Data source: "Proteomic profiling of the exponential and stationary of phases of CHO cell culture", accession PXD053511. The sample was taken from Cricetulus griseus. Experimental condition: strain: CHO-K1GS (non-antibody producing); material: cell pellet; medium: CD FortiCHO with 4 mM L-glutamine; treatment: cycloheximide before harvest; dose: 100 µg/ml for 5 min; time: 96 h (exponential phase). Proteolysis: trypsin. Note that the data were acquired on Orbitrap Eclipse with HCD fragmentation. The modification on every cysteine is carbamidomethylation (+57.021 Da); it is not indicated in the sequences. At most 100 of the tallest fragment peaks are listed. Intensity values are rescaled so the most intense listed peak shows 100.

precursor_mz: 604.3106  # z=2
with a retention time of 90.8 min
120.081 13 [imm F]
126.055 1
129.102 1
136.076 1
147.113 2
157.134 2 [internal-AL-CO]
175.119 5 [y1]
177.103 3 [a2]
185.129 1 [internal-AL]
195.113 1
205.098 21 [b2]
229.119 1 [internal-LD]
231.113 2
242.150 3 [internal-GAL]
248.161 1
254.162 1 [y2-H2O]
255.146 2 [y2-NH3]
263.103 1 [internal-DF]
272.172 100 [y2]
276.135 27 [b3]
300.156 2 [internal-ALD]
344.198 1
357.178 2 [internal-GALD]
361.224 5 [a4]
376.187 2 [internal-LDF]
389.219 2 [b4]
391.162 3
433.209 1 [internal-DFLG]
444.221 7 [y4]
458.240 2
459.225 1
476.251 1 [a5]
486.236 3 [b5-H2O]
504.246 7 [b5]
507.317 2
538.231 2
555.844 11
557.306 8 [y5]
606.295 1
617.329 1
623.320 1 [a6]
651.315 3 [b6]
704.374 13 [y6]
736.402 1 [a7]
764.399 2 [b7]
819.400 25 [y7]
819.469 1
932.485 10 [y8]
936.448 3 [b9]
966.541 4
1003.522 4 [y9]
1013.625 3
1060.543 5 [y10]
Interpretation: FGALDFLGDPR [almost certain]
PTMs: none | Chemical formula: C56H82N14O16 | Matched intensity: 87% | Residues the ladder does not order: G8-D9